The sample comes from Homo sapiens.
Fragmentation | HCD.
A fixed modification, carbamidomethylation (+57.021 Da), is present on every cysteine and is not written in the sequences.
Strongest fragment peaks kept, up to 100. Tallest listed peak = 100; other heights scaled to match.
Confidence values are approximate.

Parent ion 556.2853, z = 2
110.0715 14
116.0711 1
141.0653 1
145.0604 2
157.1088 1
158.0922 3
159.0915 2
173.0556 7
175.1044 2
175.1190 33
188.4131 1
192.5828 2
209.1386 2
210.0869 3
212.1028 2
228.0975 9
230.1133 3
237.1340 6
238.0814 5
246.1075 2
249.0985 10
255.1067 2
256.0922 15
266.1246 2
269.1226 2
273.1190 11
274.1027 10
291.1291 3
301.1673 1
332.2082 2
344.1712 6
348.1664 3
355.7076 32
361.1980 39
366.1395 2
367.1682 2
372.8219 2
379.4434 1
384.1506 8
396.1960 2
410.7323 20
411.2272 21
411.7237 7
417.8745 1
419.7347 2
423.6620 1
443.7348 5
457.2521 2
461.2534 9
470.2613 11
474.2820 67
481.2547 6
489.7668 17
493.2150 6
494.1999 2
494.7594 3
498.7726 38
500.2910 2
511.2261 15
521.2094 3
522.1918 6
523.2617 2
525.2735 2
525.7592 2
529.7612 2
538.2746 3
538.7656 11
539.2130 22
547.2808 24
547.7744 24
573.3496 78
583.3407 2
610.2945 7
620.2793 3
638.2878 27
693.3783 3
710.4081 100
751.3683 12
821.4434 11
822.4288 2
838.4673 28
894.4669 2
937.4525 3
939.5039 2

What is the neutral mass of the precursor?
1110.556 Da; that is (m/z − 1.00728) times 2.

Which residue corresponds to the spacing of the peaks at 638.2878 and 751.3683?
The residue mass of leucine or isoleucine (L/I) is 113.0841, which matches the gap of 113.0805.

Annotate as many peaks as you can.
{"175.1190": "y1", "361.1980": "y2", "474.2820": "y3", "573.3496": "y4", "710.4081": "y5", "355.7076": "y5++", "838.4673": "y6", "419.7347": "y6++", "470.2613": "y7++", "498.7726": "y8++", "173.0556": "b2", "274.1027": "b3", "638.2878": "b6", "751.3683": "b7", "937.4525": "b8", "157.1088": "y1-H2O", "158.0922": "y1-NH3", "344.1712": "y2-NH3", "457.2521": "y3-NH3", "693.3783": "y5-NH3", "821.4434": "y6-NH3", "411.2272": "y6-NH3++", "461.2534": "y7-H2O++", "489.7668": "y8-H2O++", "256.0922": "b3-H2O", "384.1506": "b4-H2O", "521.2094": "b5-H2O", "522.1918": "b5-NH3", "620.2793": "b6-H2O", "145.0604": "a2", "246.1075": "a3", "610.2945": "a6", "547.2808": "precursor-H2O++", "547.7744": "precursor-NH3++", "209.1386": "int HV-CO", "212.1028": "int TQ-H2O", "230.1133": "int TQ", "237.1340": "int HV", "266.1246": "int QH", "110.0715": "immonium H", "159.0915": "immonium W"}

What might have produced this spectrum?
DGTQHVLWR
Match probability: 0.99